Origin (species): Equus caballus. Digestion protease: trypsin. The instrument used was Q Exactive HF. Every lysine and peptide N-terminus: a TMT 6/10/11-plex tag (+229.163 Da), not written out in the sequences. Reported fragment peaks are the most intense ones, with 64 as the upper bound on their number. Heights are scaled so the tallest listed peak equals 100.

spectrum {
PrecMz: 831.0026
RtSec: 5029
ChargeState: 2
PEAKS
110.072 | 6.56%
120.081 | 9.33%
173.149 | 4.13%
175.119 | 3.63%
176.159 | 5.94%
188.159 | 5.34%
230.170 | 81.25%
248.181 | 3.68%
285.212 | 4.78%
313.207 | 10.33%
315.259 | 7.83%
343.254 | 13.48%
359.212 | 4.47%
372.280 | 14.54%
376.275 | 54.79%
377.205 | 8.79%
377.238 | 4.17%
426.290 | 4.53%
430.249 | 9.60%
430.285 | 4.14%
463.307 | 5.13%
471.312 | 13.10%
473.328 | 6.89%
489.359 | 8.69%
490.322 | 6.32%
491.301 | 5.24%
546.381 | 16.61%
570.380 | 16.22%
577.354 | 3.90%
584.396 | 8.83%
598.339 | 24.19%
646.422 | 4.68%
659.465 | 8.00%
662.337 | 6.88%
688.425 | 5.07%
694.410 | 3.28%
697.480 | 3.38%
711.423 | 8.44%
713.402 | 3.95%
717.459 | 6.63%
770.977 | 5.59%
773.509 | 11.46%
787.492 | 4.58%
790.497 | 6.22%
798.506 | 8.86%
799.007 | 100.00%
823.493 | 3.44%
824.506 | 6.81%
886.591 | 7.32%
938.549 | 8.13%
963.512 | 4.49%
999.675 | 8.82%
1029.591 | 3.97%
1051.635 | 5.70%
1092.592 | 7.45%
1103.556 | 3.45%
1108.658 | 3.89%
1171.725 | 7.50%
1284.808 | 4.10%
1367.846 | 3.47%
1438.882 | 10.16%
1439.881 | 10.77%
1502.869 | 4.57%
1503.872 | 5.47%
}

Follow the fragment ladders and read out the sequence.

Precursor at m/z 831.0026 and 2+, hence neutral mass 1659.991 Da.

y series from the C-terminal end, starting value H2O + H+ (19.018):
y1 376.275: +357.257 = K(+229.16)
y2 489.359: +113.084 = L/I
y3 546.381: +57.022 = G
y4 659.465: +113.084 = L/I
y5 773.509: +114.044 = N
y6 886.591: +113.082 = L/I
y7 999.675: +113.084 = L/I
y9 1171.725: +172.050 = a gap, perhaps D + G
y10 1284.808: +113.083 = L/I
Final y -> MH+: 376.19 = M(+15.99) with the terminal +229.16

b series, read from the N-terminus, starting from a proton (1.007):
b1 377.205: +376.198 = M(+15.99) with the terminal +229.16
b ion 662.337: +285.132 = a gap, perhaps E + R, or V + W

Together the steps give M(ox)L[172.050]LLNLGLK, with each open stretch written as its mass. L stands for leucine or isoleucine, which have the same mass.

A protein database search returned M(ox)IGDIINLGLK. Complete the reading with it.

GD weighs 172.048, for the gap of 172.050.
Its calculated mass is 1660.000 Da, and the precursor gives 1659.991.

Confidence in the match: very high
Matched peaks: 230.170 = tag ion; 376.275 = y_1; 377.205 = b_1; 426.290 = b_2-CH4SO; 489.359 = y_2; 546.381 = y_3; 577.354 = y_9-H2O++; 598.339 = b_4-CH4SO; 659.465 = y_4; 662.337 = b_4; 711.423 = b_5-CH4SO; 773.509 = y_5; 799.007 = prec-CH4SO++; 824.506 = b_6-CH4SO; 886.591 = y_6; 938.549 = b_7-CH4SO; 999.675 = y_7; 1051.635 = b_8-CH4SO; 1108.658 = b_9-CH4SO; 1171.725 = y_9; 1284.808 = y_10